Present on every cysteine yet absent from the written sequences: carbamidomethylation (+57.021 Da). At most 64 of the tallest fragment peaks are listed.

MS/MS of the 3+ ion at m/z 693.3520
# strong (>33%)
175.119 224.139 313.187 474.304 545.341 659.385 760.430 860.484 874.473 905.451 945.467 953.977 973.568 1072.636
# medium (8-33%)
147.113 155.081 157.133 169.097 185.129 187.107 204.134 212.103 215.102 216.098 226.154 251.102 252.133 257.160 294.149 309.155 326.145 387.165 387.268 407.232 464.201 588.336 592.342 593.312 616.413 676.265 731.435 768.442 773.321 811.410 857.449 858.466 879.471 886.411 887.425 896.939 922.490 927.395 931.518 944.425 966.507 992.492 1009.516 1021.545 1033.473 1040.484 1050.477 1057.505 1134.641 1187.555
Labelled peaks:
* 953.977 = y17 2+
* 905.451 = y16 2+
* 874.473 = y8
* 760.430 = y7
* 659.385 = y6
* 175.119 = y1
* 945.467 = y17-NH3 2+
* 545.341 = y5
* 474.304 = y4
* 387.165 = int. RDD
* 216.098 = int. NT
* 1040.484 = b9-NH3
* 896.939 = y16-NH3 2+
* 927.395 = b8-NH3
* 857.449 = y8-NH3
* 1021.545 = y9
* 464.201 = b8-NH3 2+
* 1187.555 = b10-NH3
* 252.133 = b2-NH3
* 309.155 = b3-NH3
* 387.268 = y3
* 944.425 = b8
* 257.160 = y2-NH3
* 155.081 = b3-NH3 2+
* 811.410 = y14 2+
* 1057.505 = b9
Call: K(carb)PGMTRDDLFNTNASIVR
Estimated confidence: 0.50
Competing matches: (carb)-KPGMTRDDLFNTNASIVR 0.35
Protein: Malate dehydrogenase (DPMN_015917, A0A9D4S426)
Residues: 105-122
Protein's organism: Dreissena polymorpha

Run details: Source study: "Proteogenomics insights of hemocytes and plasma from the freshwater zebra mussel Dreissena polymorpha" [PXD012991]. The material is from Dreissena polymorpha. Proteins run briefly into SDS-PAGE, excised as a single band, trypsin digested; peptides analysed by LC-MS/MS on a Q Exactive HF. The sample was digested using trypsin.